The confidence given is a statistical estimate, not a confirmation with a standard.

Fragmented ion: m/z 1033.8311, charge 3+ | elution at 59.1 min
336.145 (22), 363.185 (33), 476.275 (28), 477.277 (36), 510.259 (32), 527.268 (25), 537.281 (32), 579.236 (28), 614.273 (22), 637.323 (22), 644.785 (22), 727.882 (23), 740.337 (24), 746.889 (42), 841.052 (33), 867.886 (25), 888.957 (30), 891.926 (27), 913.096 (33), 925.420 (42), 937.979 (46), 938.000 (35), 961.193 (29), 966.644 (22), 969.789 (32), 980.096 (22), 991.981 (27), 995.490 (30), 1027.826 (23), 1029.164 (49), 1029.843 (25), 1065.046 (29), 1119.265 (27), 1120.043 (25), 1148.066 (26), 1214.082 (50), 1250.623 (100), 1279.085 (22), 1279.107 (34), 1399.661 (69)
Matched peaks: y11 1250.623; y17++ 937.979; b16++ 925.420; y13++ 746.889; y4 510.259; y18++ 995.490; y21++ 1148.066; b4-H2O 527.268; y6 740.337; p-H2O+++ 1027.826
Candidates:
#1 C[+71.0371]KLEEMGFTDVGPENKPVSVQETYEAK: 90%
PTMs: propionamide on C1
Monoisotopic mass: 3098.4577 Da
Precursor error: +4.5 ppm
Matched intensity: 30%
Bond coverage: 7 of 26
Taxon: Homo sapiens
Order not shown by the fragments: C1-M6, G7-T9, V11-E14, N15-K16, P17-Q21, E22-T23, Y24-K27

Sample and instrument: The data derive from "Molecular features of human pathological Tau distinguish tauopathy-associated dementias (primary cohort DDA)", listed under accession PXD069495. Derived from Homo sapiens. Recorded for this sample: material: cerebral cortex; clinical group: Alzheimer disease; extract: sarkosyl-insoluble fraction. Digestion was done with trypsin. The peptides were measured on timsTOF Pro.